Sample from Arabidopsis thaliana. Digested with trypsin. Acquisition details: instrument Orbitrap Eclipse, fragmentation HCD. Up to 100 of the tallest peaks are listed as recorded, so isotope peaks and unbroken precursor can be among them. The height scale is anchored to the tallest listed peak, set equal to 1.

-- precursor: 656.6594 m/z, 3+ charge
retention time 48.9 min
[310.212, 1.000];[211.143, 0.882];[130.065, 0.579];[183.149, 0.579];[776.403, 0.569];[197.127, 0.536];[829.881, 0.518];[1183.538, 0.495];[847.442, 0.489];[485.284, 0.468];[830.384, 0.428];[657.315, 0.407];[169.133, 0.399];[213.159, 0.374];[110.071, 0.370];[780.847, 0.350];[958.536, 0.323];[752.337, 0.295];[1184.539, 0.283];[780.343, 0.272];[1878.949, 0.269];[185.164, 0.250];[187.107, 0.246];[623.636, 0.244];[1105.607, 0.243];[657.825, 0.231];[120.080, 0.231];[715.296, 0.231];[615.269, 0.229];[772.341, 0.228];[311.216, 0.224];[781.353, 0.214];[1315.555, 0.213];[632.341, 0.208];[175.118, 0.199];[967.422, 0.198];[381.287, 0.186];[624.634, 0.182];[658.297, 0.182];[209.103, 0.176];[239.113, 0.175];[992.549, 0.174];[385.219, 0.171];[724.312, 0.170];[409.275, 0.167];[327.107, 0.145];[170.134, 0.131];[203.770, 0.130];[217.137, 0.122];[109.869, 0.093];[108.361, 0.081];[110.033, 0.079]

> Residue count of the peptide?
17 residues long.

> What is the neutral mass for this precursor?
Neutral mass = 3 × (m/z − 1.00728) = 1966.956 Da.

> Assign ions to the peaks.
385.219: y3 +THK
615.269: y5 +DD
752.337: y6 +H
967.422: y8 +NT
1315.555: y11 +NSF
658.297: y11++
780.343: y13++ +LM
829.881: y14++ +V
623.636: y16+++ +PL
197.127: b2 +VP
310.212: b3 +L
409.275: b4 +V
715.296: y12-NH3++
169.133: a2
381.287: a4
110.071: H immonium
120.080: F immonium
170.134: a2 M+1
311.216: b3 M+1
780.847: y13++ M+1
781.353: y13++ M+2
830.384: y14++ M+1

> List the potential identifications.
VPLVLMNSFNTHDDTHK
Estimated confidence: firm